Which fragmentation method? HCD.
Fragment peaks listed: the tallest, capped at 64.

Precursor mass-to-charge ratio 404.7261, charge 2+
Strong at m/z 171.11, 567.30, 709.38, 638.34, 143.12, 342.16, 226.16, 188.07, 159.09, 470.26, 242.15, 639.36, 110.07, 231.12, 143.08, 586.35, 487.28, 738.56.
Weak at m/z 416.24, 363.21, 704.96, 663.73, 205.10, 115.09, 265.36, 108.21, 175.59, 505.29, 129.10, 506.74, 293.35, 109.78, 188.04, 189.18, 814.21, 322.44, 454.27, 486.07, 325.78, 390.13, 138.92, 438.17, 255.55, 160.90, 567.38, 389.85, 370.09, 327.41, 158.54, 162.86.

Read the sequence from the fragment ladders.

The precursor ion at m/z 404.7261 carries charge 2+, so its neutral mass is 807.438 Da.

y series read C-terminus first; origin at water plus a proton (19.018):
y1 205.10: +186.08 = W
y2 342.16: +137.06 = H
y3 470.26: +128.10 = K
y4 567.30: +97.04 = P
y5 638.34: +71.04 = A
y6 709.38: +71.04 = A
Last y -> MH+ (whole peptide): 99.06 = V

From a start of one proton (1.007), the b ions read from the N-terminal end:
b2 171.11: +170.10 = a gap (could be A + V, or G + L/I, in either order)
b3 242.15: +71.04 = A

Answer: the peptide is VAAPKHW, with calculated mass 807.439 Da.

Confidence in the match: 99%
Identified fragments: 110.07 Imm-H; 115.09 internal AA-CO; 143.08 internal AA; 143.12 a_2; 159.09 Imm-W; 171.11 b_2; 205.10 y_1; 226.16 internal PK; 242.15 b_3; 342.16 y_2; 363.21 internal PKH; 470.26 y_3; 567.30 y_4; 586.35 b_6-H2O; 638.34 y_5; 709.38 y_6